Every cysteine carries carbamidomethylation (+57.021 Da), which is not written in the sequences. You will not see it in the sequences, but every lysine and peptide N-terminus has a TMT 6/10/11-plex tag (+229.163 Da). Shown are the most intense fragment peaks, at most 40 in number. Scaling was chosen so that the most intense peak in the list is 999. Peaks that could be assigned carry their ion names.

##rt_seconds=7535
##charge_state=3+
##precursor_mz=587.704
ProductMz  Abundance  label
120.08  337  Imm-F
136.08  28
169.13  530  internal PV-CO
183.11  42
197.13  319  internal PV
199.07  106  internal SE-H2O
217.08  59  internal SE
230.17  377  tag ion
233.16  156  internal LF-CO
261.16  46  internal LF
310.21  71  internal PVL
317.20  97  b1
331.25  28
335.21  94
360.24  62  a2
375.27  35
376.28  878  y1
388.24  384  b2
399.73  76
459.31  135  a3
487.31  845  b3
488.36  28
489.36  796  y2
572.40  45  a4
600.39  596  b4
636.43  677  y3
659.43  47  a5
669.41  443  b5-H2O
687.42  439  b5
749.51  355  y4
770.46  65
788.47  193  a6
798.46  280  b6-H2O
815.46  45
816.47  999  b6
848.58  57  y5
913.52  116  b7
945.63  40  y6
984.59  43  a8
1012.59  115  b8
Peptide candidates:
  SAVLSEPVLFLK	99%
Intensity explained: 96%; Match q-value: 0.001; From protein: Oxaloacetate tautomerase FAHD1, mitochondrial (FAHD1, Q6P587); Protein positions: 33-44; Species: Homo sapiens; Order not fixed by the main ion series: none

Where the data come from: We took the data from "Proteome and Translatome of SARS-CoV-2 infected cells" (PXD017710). Sample source (organism): Homo sapiens. Experimental condition: run type: fraction series; material: cells; fraction: 7. Peptides were produced with trypsin as the protease. Spectra from Q Exactive HF, fragmentation method HCD.